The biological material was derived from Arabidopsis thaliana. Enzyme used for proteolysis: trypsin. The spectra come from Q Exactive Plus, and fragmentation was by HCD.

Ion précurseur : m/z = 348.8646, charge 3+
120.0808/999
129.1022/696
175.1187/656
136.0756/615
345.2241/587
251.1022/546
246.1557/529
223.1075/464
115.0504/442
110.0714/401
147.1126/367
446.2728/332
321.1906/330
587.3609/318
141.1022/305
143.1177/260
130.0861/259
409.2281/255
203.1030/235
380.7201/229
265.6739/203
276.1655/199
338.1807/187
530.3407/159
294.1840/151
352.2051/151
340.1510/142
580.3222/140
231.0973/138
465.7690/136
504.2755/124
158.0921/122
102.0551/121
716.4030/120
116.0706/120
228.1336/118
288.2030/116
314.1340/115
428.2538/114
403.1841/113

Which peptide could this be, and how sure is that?
GGLTEK(+114.04)VAR
Confidence: near certain

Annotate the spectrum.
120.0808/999 unassigned
129.1022/696 unassigned
175.1187/656 y1
136.0756/615 unassigned
345.2241/587 y3
251.1022/546 unassigned
246.1557/529 y2
223.1075/464 unassigned
115.0504/442 b2
110.0714/401 unassigned
147.1126/367 unassigned
446.2728/332 unassigned
321.1906/330 unassigned
587.3609/318 y4
141.1022/305 unassigned
143.1177/260 unassigned
130.0861/259 unassigned
409.2281/255 y6^2
203.1030/235 unassigned
380.7201/229 unassigned
265.6739/203 unassigned
276.1655/199 unassigned
338.1807/187 unassigned
530.3407/159 unassigned
294.1840/151 y4^2
352.2051/151 unassigned
340.1510/142 unassigned
580.3222/140 unassigned
231.0973/138 unassigned
465.7690/136 y7^2
504.2755/124 unassigned
158.0921/122 y1-17
102.0551/121 imm. E
716.4030/120 y5
116.0706/120 unassigned
228.1336/118 b3
288.2030/116 unassigned
314.1340/115 unassigned
428.2538/114 unassigned
403.1841/113 unassigned

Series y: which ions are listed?
y1, y2, y3, y4, y5, y6 and y7.

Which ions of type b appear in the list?
b2 and b3.